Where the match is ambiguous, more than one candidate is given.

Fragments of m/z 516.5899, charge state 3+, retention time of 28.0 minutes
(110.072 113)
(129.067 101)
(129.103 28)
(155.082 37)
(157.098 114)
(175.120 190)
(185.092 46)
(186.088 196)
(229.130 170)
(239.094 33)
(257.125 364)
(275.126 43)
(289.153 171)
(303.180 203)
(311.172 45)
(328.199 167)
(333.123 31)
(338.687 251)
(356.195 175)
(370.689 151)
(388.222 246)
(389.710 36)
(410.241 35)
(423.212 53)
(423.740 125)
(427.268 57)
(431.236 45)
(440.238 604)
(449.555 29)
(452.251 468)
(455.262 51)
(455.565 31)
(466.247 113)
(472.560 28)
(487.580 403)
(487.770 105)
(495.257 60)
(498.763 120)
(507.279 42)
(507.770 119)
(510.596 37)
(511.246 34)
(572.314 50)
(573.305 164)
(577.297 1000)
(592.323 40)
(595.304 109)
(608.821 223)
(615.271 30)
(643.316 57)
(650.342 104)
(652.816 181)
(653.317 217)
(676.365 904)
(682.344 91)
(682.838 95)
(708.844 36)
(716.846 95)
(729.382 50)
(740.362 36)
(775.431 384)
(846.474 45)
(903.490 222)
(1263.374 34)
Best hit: SPM(+15.99)ANGAGAVVHHQR
Confidence in the match: 0.99
Also possible: none close
PTMs: oxidation on M3 | Elemental formula: C63H102N24O20S | Calculated monoisotopic mass: 1546.7423 Da | Error: +3.6 ppm | Matched intensity: 74% | Cleavages seen: 13 of 14 | Protein's organism: Homo sapiens | Measured neutral mass: 1546.748 Da
What each peak is:
577.297 y4
676.365 y5
440.238 y3
452.251 y8²⁺
487.580 y14³⁺
775.431 y6
257.125 int. GAGA
338.687 y5²⁺
388.222 y6²⁺
608.821 y12²⁺
903.490 y8
303.180 y2
186.088 int. AN
175.120 y1
289.153 y4²⁺
573.305 y11²⁺
423.740 y7²⁺
507.770 y10-NH3²⁺
157.098 a2
110.072 imm H
487.770 y9²⁺
650.342 y13-CH4SO²⁺
129.067 int. GA
682.344 y13²⁺
495.257 prec-CH4SO³⁺
423.212 y3-NH3
185.092 b2
846.474 y7
275.126 int. HH
333.123 int. M(+15.99)AN

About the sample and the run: In terms of species, the sample is from Homo sapiens. The fragmentation method was HCD.